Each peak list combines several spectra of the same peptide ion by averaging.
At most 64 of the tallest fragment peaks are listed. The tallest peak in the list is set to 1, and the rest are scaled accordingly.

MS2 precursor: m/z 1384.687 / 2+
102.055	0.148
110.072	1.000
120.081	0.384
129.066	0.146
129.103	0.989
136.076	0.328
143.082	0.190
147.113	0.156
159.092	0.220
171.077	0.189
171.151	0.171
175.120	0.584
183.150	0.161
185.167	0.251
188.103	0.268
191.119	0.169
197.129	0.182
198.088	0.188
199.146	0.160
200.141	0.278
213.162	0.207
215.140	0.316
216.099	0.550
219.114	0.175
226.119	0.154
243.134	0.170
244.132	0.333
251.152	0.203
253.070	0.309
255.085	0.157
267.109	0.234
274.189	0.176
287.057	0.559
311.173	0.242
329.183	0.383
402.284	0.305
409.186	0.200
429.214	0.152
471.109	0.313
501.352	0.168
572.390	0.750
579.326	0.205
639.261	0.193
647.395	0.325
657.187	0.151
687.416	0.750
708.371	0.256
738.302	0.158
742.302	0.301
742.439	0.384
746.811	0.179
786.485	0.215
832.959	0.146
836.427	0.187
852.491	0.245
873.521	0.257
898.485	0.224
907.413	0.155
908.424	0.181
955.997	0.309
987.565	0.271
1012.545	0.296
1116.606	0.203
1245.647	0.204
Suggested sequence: NTLLHEQWC(cam)DLLEENSVDAVKVR
Match confidence: firm
Chemical formula: C119H190N34O40S
Explained intensity: 48%
Bond coverage: 16 of 22
Taxon: Escherichia coli
Interpreted peaks: 102.06 (E immonium); 110.07 (H immonium); 159.09 (W immonium); 175.12 (y1); 188.10 (a2); 197.13 (internal TL-H2O); 198.09 (b2-H2O); 215.14 (internal TL); 216.10 (b2); 243.13 (internal LE); 251.15 (internal LH); 267.11 (internal HE); 274.19 (y2); 311.17 (b3-H2O); 329.18 (b3); 402.28 (y3); 501.35 (y4); 572.39 (y5); 579.33 (b5); 687.42 (y6); 708.37 (b6); 786.49 (y7); 836.43 (b7); 873.52 (y8); 987.57 (y9); 1116.61 (y10); 1245.65 (y11)

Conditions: The sample is from Escherichia coli. Peptides were fragmented with HCD.